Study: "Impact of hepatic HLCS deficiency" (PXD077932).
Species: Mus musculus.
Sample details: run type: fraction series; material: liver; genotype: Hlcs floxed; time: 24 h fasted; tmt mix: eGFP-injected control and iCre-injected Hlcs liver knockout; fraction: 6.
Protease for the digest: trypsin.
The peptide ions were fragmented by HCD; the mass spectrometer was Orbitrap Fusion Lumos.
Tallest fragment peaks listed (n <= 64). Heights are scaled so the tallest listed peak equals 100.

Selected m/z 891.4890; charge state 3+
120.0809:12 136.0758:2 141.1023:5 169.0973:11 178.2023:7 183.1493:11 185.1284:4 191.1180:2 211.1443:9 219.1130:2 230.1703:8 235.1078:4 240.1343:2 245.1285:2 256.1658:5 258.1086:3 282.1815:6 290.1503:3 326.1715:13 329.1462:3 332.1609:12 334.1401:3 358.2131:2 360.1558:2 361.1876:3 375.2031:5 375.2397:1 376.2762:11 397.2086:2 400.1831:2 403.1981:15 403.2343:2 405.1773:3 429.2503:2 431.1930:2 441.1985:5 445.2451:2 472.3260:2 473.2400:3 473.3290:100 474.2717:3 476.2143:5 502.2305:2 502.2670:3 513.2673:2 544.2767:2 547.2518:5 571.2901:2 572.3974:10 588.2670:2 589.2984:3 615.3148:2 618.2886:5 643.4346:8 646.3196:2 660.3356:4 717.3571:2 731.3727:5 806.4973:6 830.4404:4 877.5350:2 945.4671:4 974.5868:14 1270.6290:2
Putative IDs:
1. IAAFADAAVDPIDFPLAPAYAVPK(tmt) (prob. 99%)
Mods: a TMT 6/10/11-plex tag on K24
Elemental formula: C125[13C]4H195N26[15N]O34
Monoisotopic mass: 2671.4464 Da
Mass error: -0.5 ppm
Intensity explained: 88%
Cleavages seen: 17 of 23
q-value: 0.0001
Species: Mus musculus
Order not shown by the fragments: I1-A2, P11-D13, F14-A17
Annotated peaks:
120.0809 12 Imm-F
136.0758 2 Imm-Y
141.1023 5 internal AP-28
169.0973 11 internal AP
178.2023 7 ?
183.1493 11 internal PI-28
185.1284 4 b2
191.1180 2 internal AF-28
211.1443 9 internal PI
219.1130 2 internal AF
230.1703 8 tag ion
235.1078 4 internal AY
240.1343 2 internal APA
245.1285 2 internal FP
256.1658 5 b3
258.1086 3 internal ADA
282.1815 6 internal PLA
290.1503 3 internal AAF
326.1715 13 internal DPI
329.1462 3 internal ADAA
332.1609 12 internal PAY
334.1401 3 internal FAD
358.2131 2 internal FPL
360.1558 2 internal DFP
361.1876 3 internal AAFA
375.2031 5 ?
375.2397 1 a4
376.2762 11 y1
397.2086 2 ?
400.1831 2 ?
403.1981 15 internal APAY
403.2343 2 b4
405.1773 3 internal AFAD
429.2503 2 internal FPLA
431.1930 2 ?
441.1985 5 internal DPID
445.2451 2 ?
472.3260 2 ?
473.2400 3 internal PIDF
473.3290 100 y2
474.2717 3 b5
476.2143 5 ?
502.2305 2 ?
502.2670 3 internal PAYAV
513.2673 2 ?
544.2767 2 ?
547.2518 5 ?
571.2901 2 b6-18
572.3974 10 y3
588.2670 2 ?
589.2984 3 b6
615.3148 2 ?
618.2886 5 ?
643.4346 8 y4
646.3196 2 ?
660.3356 4 b7
717.3571 2 ?
731.3727 5 b8
806.4973 6 y5
830.4404 4 b9
877.5350 2 y6
945.4671 4 b10
974.5868 14 y7
1270.6290 2 b13